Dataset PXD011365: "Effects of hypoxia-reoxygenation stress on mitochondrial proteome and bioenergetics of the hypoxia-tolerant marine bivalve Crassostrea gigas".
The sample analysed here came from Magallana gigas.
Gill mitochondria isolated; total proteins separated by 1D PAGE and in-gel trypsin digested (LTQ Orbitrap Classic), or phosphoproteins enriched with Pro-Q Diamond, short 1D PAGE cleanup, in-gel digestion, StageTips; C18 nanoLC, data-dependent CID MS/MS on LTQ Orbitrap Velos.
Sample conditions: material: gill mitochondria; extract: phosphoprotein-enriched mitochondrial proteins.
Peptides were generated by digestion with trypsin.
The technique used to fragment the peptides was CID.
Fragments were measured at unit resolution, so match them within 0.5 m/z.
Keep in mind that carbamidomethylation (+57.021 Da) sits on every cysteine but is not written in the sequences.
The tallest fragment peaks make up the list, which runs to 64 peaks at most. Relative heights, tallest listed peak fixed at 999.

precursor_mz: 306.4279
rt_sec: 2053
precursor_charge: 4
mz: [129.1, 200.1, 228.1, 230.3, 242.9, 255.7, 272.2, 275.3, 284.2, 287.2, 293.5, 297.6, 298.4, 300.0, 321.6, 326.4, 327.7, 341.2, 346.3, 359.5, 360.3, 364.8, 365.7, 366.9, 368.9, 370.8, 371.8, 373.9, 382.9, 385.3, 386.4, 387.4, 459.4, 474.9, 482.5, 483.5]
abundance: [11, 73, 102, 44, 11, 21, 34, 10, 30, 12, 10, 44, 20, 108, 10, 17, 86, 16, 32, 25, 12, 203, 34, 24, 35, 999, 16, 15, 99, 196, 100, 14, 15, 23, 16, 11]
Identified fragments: y3 +AQK at 346.3 | y4 2+ +L at 230.3 | y8 3+ at 327.7 | y9 3+ +E at 370.8 | b6 2+ at 382.9 | b8 2+ +LA at 474.9
Candidates, best first: {"LERLDHLAQK": "99%"}
Mods: none
Formula: C53H91N17O16
Monoisotopic mass: 1221.6830 Da
Error: -0.4 ppm
Share of listed intensity explained: 51%
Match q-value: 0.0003
Source protein: Alpha-actinin, sarcomeric (CGI_10003110, K1RH58)
Species: Magallana gigas